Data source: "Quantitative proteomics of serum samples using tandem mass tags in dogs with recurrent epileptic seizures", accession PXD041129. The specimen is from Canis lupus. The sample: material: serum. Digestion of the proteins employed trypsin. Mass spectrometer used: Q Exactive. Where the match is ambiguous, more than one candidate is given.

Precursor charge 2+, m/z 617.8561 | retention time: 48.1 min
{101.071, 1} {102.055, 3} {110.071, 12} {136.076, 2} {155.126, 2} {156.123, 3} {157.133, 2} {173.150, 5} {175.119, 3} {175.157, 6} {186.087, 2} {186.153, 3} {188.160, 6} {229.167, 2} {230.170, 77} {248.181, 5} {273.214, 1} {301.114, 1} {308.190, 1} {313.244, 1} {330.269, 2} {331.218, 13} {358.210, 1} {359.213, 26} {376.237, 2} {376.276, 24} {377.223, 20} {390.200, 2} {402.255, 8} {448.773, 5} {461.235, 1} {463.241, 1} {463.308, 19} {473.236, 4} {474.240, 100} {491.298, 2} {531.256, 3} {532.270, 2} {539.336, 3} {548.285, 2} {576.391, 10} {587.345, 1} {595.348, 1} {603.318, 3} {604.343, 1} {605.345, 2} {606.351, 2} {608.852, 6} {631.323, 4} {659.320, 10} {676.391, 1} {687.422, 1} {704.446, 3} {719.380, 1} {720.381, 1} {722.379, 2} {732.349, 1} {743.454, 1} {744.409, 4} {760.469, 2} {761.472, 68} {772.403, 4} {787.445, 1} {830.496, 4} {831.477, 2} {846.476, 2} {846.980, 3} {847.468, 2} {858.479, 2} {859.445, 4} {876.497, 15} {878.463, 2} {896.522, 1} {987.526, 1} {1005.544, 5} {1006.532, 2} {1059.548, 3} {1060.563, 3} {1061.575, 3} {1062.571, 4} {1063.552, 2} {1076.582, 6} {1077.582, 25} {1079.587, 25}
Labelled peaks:
376.276	y1 +K(+229.16)
463.308	y2 +S
576.391	y3 +L
704.446	y4 +Q
761.472	y5 +G
876.497	y6 +D
359.213	b1 +(+229.16)-E
474.240	b2 +D
531.256	b3 +G
659.320	b4 +Q
772.403	b5 +L
687.422	y4-NH3
743.454	y5-H2O
331.218	a1
631.323	a4
744.409	a5
608.852	precursor-H2O++
186.087	GQ internal
301.114	DGQ internal
101.071	immonium Q
102.055	immonium E
230.170	intact tag
Suggested sequence: (+229.16)-EDGQLSK(+229.16) (prob. 0.99)
Mass error: +0.5 ppm
Intensity explained: 63%
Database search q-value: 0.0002